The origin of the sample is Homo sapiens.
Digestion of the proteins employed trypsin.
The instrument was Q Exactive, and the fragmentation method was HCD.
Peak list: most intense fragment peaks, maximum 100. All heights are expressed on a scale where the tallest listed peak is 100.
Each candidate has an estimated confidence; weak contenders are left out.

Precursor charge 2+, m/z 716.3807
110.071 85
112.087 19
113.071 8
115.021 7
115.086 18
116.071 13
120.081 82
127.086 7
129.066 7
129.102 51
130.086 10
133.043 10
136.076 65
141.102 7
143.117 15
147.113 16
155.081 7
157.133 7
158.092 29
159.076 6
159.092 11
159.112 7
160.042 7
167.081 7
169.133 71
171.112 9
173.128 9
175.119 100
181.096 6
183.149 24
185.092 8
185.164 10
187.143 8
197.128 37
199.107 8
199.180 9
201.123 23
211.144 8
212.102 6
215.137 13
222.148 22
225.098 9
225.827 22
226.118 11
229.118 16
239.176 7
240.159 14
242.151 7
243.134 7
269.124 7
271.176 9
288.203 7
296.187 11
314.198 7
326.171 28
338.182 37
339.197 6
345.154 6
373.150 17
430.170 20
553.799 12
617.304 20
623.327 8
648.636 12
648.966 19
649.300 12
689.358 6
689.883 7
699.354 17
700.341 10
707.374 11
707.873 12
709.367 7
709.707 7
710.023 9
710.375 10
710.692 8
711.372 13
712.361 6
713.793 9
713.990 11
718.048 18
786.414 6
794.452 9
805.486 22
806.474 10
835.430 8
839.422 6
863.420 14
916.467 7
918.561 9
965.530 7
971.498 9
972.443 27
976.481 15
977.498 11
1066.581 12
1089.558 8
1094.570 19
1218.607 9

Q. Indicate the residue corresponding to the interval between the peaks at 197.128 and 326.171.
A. Delta = 129.043; match: glutamate (E) (residue mass 129.043).

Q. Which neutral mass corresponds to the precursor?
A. Applying (m/z − 1.00728) × 2 yields 1430.747 Da.

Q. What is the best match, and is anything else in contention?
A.
- PVEILQEREYR	99%

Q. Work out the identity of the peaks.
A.
immonium R-NH3: 112.087
immonium Y: 136.076
y1-NH3: 158.092
a2: 169.133
y1: 175.119
b2: 197.128
b3: 326.171
y2: 338.182
y8²⁺: 553.799
y4: 623.327
parent-H2O²⁺: 707.374
parent-NH3²⁺: 707.873
b8: 965.530
y7-NH3: 976.481
a9: 1066.581
y8-NH3: 1089.558
b9: 1094.570
y9-NH3: 1218.607

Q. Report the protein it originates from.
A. SWI/SNF-related matrix-associated actin-dependent regulator of chromatin subfamily A member 2 (SMARCA2, P51531), residues 339 to 349 (not unique: other genes encoding it, 1).